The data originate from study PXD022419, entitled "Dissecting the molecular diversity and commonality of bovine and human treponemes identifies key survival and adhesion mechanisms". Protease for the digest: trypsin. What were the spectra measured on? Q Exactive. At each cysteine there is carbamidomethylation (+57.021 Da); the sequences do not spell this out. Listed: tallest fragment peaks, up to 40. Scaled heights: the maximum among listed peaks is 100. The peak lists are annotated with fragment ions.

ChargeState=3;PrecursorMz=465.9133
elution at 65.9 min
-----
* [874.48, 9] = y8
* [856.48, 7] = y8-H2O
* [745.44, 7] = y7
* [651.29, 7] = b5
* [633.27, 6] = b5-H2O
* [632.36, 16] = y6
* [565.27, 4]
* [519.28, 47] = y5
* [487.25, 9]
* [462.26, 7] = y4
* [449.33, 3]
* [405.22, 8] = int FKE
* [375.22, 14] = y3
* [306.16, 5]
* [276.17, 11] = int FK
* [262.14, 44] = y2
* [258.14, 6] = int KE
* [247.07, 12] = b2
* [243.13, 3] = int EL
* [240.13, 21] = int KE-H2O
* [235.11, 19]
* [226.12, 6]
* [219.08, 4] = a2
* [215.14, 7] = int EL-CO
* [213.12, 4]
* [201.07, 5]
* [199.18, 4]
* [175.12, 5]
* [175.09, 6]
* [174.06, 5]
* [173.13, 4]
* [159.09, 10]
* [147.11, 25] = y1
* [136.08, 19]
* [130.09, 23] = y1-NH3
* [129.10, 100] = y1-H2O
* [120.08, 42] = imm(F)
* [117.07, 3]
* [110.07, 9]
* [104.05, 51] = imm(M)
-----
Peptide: MDFKELIGSLDK 99%
Calculated mass: 1394.7116 Da
Precursor error: +4.7 ppm
Bonds covered: 9 of 11
Observed mass: 1394.718 Da
Residues the ladder does not order: M1-D2, F3-K4